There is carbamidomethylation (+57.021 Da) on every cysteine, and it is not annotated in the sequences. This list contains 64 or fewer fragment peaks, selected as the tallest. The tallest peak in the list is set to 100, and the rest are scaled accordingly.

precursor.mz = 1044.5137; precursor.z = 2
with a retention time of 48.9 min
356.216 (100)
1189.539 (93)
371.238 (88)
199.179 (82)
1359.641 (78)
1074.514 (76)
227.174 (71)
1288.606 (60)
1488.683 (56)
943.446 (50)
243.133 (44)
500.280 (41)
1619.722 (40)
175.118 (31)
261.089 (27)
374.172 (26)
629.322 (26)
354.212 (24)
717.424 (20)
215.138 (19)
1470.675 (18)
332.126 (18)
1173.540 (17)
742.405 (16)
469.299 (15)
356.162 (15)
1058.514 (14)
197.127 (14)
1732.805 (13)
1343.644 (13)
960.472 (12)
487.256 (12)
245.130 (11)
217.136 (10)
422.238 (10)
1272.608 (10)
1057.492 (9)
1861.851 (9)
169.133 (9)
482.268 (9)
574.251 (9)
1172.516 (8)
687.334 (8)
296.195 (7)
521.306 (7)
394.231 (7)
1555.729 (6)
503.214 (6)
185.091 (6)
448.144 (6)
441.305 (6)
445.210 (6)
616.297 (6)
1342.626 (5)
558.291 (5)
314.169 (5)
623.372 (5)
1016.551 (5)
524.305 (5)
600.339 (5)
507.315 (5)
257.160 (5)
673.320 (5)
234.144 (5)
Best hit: IIELMEAVDNW[+31.9898]IEEPVR
Chance of being right: 90%
Molecular formula: C92H146N22O31S
Calculated monoisotopic mass: 2087.0245 Da
Matched intensity: 88%
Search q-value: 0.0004
Organism: Flavobacterium johnsoniae
Order not shown by the fragments: P15-V16
Peaks accounted for: b3 = 356.22 | y9 = 1189.54 | y3 = 371.24 | a2 = 199.18 | y11 = 1359.64 | y8 = 1074.51 | b2 = 227.17 | y10 = 1288.61 | y12 = 1488.68 | y7-17 = 943.45 | IE internal = 243.13 | y4 = 500.28 | y13 = 1619.72 | y1 = 175.12 | ME internal = 261.09 | ELM internal = 374.17 | y5 = 629.32 | y3-17 = 354.21 | IE-28 internal = 215.14 | y12-18 = 1470.68 | MEA internal = 332.13 | y6 = 742.41 | b4 = 469.30 | ELM-18 internal = 356.16 | PV internal = 197.13 | y14 = 1732.81 | y7 = 960.47 | IELM internal = 487.26 | LM internal = 245.13 | LM-28 internal = 217.14 | y8-17 = 1057.49 | y15 = 1861.85 | PV-28 internal = 169.13 | y4-18 = 482.27 | y9-17 = 1172.52 | ELME internal = 503.21 | DNW[+31.9898] internal = 448.14 | a4 = 441.31 | LMEA internal = 445.21 | y11-17 = 1342.63 | b5 = 600.34 | y2-17 = 257.16

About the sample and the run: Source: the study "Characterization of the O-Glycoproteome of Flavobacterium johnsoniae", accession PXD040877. Sample species: Flavobacterium johnsoniae UW101. Sample details: strain: UW101; material: soluble fraction; extract: SDS-PAGE gel bands, trypsin digest. The digest was prepared with trypsin. Data were collected on Orbitrap Fusion Lumos.